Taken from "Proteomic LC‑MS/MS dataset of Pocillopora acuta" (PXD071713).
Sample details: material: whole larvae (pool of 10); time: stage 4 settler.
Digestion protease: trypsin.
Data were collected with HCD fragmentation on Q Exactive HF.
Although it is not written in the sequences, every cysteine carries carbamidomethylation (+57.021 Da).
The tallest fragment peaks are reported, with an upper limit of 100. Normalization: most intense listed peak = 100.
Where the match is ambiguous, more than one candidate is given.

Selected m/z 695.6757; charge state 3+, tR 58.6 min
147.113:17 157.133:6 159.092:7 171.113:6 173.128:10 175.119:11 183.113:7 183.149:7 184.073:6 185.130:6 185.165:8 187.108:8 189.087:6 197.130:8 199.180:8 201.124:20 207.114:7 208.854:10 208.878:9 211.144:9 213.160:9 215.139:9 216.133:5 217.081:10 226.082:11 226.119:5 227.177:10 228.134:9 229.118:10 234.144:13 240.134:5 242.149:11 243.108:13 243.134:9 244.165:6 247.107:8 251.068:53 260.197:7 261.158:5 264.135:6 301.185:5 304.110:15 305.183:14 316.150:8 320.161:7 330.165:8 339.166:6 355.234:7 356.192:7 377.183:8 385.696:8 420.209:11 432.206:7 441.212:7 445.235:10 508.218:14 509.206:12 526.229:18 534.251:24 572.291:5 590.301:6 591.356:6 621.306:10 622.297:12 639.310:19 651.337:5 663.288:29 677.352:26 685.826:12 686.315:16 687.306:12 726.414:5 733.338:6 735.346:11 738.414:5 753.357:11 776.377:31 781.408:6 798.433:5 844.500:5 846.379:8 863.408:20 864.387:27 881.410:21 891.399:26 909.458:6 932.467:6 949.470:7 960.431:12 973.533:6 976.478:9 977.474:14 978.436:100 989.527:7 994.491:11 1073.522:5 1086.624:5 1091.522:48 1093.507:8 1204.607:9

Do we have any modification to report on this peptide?
No modification to report.

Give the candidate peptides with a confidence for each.
QYSFLNQLISDLENDASK
Confidence: near certain, 99%

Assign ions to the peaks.
m/z 147.113: y1+
m/z 173.128: IS-CO internal
m/z 183.113: IS-H2O internal
m/z 199.180: LI-CO internal
m/z 201.124: IS internal
m/z 215.139: LE-CO internal
m/z 216.133: y2-H2O+
m/z 227.177: LI internal
m/z 228.134: LN internal
m/z 229.118: DL internal
m/z 234.144: y2+
m/z 242.149: QL internal
m/z 243.108: NQ internal
m/z 243.134: LE internal
m/z 261.158: FL internal
m/z 264.135: a2+
m/z 305.183: y3+
m/z 316.150: ISD internal
m/z 355.234: QLI internal
m/z 356.192: LNQ internal
m/z 420.209: y4+
m/z 508.218: b4-H2O+
m/z 509.206: b4-NH3+
m/z 526.229: b4+
m/z 534.251: y5+
m/z 621.306: b5-H2O+
m/z 622.297: b5-NH3+
m/z 639.310: b5+
m/z 663.288: y6+
m/z 735.346: b6-H2O+
m/z 753.357: b6+
m/z 776.377: y7+
m/z 863.408: b7-H2O+
m/z 864.387: b7-NH3+
m/z 881.410: b7+
m/z 891.399: y8+
m/z 960.431: y9-H2O+
m/z 976.478: b8-H2O+
m/z 977.474: b8-NH3+
m/z 978.436: y9+
m/z 994.491: b8+
m/z 1073.522: y10-H2O+
m/z 1091.522: y10+
m/z 1204.607: y11+

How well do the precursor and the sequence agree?
The expected m/z is 695.6760, making the error -0.5 ppm.